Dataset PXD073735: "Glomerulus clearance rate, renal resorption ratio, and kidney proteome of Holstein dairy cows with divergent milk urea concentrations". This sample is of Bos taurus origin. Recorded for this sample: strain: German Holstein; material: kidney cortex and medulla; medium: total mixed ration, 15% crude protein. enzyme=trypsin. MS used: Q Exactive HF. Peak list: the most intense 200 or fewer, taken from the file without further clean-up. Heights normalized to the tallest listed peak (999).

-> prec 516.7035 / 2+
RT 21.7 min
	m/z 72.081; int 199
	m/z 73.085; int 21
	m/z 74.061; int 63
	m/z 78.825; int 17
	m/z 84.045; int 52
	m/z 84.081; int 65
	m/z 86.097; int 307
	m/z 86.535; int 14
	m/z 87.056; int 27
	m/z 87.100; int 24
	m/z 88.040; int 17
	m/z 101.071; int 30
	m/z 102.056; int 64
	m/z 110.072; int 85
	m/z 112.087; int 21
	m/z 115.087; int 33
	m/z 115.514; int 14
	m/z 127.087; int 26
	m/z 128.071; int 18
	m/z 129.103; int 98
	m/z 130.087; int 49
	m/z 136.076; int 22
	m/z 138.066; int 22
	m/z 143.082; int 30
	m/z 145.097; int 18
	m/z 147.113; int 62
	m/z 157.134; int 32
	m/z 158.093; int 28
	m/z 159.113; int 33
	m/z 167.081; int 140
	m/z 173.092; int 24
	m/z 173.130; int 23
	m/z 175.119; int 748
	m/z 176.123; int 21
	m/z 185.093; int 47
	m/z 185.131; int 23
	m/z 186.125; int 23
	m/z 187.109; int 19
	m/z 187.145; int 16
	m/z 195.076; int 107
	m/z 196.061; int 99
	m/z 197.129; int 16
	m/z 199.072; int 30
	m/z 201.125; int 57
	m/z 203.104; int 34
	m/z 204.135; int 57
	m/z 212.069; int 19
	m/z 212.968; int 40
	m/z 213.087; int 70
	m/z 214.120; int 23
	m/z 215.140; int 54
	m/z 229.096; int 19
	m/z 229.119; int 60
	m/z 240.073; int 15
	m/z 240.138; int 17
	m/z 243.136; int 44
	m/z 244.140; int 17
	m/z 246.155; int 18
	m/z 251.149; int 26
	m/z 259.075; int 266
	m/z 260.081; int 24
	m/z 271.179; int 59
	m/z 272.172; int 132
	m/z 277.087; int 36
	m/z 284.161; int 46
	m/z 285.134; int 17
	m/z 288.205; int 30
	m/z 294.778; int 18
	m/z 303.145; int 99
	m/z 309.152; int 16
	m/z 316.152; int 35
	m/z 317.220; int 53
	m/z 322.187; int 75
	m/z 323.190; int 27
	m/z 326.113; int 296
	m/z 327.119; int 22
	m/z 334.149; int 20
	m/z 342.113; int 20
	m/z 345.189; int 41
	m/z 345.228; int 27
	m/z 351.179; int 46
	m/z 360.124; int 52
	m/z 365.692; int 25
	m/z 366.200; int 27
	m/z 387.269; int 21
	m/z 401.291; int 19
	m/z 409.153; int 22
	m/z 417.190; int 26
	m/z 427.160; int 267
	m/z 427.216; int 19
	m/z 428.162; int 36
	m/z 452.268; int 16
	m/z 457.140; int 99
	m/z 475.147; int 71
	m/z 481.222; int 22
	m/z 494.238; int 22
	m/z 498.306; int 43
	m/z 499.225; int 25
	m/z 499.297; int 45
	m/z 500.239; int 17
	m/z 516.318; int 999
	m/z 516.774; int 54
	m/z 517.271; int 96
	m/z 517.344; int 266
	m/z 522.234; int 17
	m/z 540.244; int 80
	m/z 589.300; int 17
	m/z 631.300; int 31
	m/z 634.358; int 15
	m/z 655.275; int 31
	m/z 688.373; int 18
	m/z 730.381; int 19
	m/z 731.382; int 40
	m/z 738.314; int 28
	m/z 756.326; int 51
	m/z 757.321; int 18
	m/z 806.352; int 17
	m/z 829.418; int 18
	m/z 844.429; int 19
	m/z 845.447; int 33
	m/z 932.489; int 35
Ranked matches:
- EM[+15.9949]TDLTC[+47.9847]R 0.90
Modifications: oxidation on M2 and trioxidation on C7 | Calculated mass: 1031.3900 Da | Precursor error: +2.4 ppm | Cleavages seen: 6 of 7 | Order taken from the database: E1-M2
Explained peaks: y1 = 175.119; y2 = 326.113; y3 = 427.160; y4 = 540.244; y5 = 655.275; y6 = 756.326; b2 = 277.087; y1-NH3 = 158.093; y3-H2O = 409.153; y4-H2O = 522.234; y6-H2O = 738.314; b2-CH4SO = 213.087; b2-H2O = 259.075; b3-H2O = 360.124; b4-H2O = 475.147; a1 = 102.056; int. LT-CO = 187.145; int. LT-H2O = 197.129; int. DL-CO = 201.125; int. LT = 215.140; int. DL = 229.119; imm(T) = 74.061; imm(E-H2O) = 84.045; imm(L/I) = 86.097; imm(D) = 88.040; imm(R-NH3) = 112.087; imm(L/I) isotope = 87.100; y1 isotope = 176.123; b2-H2O isotope = 260.081; y2 isotope = 327.119; y3 isotope = 428.162